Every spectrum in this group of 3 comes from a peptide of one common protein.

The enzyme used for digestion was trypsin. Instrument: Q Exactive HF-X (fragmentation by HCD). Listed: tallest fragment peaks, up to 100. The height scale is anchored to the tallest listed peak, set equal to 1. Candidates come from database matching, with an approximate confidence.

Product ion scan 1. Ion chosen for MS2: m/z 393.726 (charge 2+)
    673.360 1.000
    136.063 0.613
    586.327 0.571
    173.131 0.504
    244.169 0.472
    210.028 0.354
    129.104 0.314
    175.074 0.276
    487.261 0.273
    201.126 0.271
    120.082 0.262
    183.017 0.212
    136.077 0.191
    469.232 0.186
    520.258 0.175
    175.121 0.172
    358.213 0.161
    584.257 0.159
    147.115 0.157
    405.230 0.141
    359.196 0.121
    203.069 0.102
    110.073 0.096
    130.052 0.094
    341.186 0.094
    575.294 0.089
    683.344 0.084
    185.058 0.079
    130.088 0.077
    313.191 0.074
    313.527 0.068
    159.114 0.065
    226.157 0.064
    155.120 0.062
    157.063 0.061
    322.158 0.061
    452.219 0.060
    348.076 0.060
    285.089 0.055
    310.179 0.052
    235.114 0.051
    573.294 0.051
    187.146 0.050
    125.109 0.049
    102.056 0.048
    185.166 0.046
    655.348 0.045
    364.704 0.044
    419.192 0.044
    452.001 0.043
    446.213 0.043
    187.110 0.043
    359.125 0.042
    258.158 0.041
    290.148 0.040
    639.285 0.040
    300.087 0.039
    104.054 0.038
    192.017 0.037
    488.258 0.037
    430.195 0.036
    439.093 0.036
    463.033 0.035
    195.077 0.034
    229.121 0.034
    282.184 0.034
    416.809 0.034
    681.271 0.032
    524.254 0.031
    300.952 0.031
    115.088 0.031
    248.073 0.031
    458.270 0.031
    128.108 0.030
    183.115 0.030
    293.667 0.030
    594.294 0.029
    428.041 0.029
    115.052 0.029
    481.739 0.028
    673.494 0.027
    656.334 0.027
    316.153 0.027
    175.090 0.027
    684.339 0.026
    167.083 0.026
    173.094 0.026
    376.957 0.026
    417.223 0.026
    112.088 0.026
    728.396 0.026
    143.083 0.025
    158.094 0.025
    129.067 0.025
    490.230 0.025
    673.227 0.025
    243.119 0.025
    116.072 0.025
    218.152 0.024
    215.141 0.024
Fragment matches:
147.12 → y1 +K
244.17 → y2 +P
358.21 → y3 +N
487.26 → y4 +E
586.33 → y5 +V
293.67 → y5²⁺
673.36 → y6 +S
201.13 → b2 +LS
129.10 → y1-H2O
130.09 → y1-NH3
226.16 → y2-H2O
341.19 → y3-NH3
655.35 → y6-H2O
656.33 → y6-NH3
183.12 → b2-H2O
282.18 → b3-H2O
173.13 → a2
316.15 → int SVE
430.20 → int SVEN
102.06 → imm. E
Candidate: LSVENPK [0.99]

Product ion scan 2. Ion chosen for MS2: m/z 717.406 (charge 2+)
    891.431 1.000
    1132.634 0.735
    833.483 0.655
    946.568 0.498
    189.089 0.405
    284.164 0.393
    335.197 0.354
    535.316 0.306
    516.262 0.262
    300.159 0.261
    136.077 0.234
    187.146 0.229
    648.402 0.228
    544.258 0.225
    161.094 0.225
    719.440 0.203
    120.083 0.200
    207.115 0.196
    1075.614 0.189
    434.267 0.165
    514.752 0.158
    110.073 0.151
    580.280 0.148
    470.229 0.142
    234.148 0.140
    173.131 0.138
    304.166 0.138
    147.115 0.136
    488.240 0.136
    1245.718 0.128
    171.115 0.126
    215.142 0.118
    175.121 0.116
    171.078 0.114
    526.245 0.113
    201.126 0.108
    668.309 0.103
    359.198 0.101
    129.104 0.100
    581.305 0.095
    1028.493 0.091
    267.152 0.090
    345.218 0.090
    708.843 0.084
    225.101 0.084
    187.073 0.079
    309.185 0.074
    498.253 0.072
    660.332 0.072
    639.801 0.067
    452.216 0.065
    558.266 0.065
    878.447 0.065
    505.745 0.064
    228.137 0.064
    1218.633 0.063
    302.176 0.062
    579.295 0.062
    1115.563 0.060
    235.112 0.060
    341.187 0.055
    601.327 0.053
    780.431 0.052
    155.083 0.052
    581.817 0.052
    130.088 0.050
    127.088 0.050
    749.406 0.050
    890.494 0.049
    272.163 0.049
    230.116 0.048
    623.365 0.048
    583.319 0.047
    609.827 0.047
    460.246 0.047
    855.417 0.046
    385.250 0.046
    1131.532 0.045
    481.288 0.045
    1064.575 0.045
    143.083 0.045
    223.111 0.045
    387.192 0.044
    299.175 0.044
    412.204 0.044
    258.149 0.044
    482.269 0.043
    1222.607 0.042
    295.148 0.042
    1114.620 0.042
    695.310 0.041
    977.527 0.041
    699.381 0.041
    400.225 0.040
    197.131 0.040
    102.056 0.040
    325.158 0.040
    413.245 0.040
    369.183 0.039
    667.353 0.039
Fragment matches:
147.12 → y1 +K
234.15 → y2 +S
335.20 → y3 +T
434.27 → y4 +V
535.32 → y5 +T
648.40 → y6 +L
719.44 → y7 +A
833.48 → y8 +N
946.57 → y9 +I
1075.61 → y10 +E
1132.63 → y11 +G
1245.72 → y12 +L
623.37 → y12²⁺
189.09 → b2 +TS
302.18 → b3 +L
359.20 → b4 +G
488.24 → b5 +E
601.33 → b6 +I
129.10 → y1-H2O
130.09 → y1-NH3
1114.62 → y11-H2O
171.08 → b2-H2O
284.16 → b3-H2O
341.19 → b4-H2O
470.23 → b5-H2O
583.32 → b6-H2O
161.09 → a2
460.25 → a5
171.12 → int LG
173.13 → int SL-CO
187.07 → int GE
187.15 → int LT-CO
197.13 → int LT-H2O
201.13 → int SL
215.14 → int LT
228.14 → int IN
258.15 → int SLG
299.18 → int INA
300.16 → int LGE
385.25 → int ALTV
387.19 → int SLGE
400.23 → int NALT
413.25 → int LGEI
102.06 → imm. E
Candidate: TSLGEINALTVTSK [0.99]

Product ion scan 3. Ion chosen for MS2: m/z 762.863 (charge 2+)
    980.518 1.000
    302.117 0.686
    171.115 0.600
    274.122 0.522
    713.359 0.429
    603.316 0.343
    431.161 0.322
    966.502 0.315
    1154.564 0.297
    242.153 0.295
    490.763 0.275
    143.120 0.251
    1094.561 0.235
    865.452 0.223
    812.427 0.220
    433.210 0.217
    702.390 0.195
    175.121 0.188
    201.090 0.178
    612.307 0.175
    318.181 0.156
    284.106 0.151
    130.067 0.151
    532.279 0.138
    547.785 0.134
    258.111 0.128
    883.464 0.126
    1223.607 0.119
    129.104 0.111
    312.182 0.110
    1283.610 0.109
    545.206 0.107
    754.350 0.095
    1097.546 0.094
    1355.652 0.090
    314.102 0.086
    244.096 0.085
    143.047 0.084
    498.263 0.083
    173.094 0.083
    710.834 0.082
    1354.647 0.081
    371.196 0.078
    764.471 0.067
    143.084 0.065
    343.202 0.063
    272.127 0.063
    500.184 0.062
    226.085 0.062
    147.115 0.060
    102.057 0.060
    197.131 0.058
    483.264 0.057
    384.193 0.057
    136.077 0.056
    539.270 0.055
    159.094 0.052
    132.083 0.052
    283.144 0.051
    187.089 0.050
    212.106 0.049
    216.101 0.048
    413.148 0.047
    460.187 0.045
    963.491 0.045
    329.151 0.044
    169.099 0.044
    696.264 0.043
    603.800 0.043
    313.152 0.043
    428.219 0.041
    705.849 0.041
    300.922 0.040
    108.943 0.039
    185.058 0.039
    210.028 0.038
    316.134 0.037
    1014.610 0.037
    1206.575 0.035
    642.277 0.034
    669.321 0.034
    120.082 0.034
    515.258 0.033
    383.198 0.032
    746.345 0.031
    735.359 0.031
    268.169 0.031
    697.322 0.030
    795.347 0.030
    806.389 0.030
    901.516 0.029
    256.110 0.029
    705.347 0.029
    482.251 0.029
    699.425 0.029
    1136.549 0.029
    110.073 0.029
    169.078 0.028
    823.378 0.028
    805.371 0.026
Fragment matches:
175.12 → y1 +R
312.18 → y2 +H
498.26 → y3 +W
612.31 → y4 +N
713.36 → y5 +T
812.43 → y6 +V
883.46 → y7 +A
980.52 → y8 +P
490.76 → y8²⁺
1094.56 → y9 +N
547.79 → y9²⁺
1223.61 → y10 +E
705.35 → y11²⁺ +W
302.12 → b2 +DW
431.16 → b3 +E
545.21 → b4 +N
865.45 → y7-H2O
963.49 → y8-NH3
482.25 → y8-NH3²⁺
539.27 → y9-NH3²⁺
1206.58 → y10-NH3
284.11 → b2-H2O
413.15 → b3-H2O
696.26 → b6-NH3
795.35 → b7-NH3
274.12 → a2
754.35 → p-NH3²⁺
169.10 → int PA
212.11 → int NP
216.10 → int TN
226.09 → int EN-H2O
244.10 → int EN
268.17 → int PAV
283.14 → int NPA
316.13 → int WE
483.26 → int PAVTN
102.06 → imm. E
110.07 → imm. H
159.09 → imm. W
705.85 → y11²⁺ 13C
Candidate: DWENPAVTNWHR [0.99]
Likely interfering peptide: VAAEGMTYVAVDGNK, charge 2, m/z 762.88; its peaks: y1 147.12, b2 171.12, b3 242.15, y3 318.18, b4 371.20, b5 428.22, y4 433.21, y5 532.28, y6 603.32, y7 702.39, b8 823.38, y9 966.50, y10 1097.55, y11 1154.56, y12 1283.61, y13 1354.65

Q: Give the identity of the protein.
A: beta-galactosidase (KIJ07_03310, A0ABS7V254, Leuconostoc gelidum).

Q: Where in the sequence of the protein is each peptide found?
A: DWENPAVTNWHR (12-23), LSVENPK (290-296), TSLGEINALTVTSK (630-643).

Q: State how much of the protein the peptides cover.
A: Residue count: 33 covered of 1032 total (3%).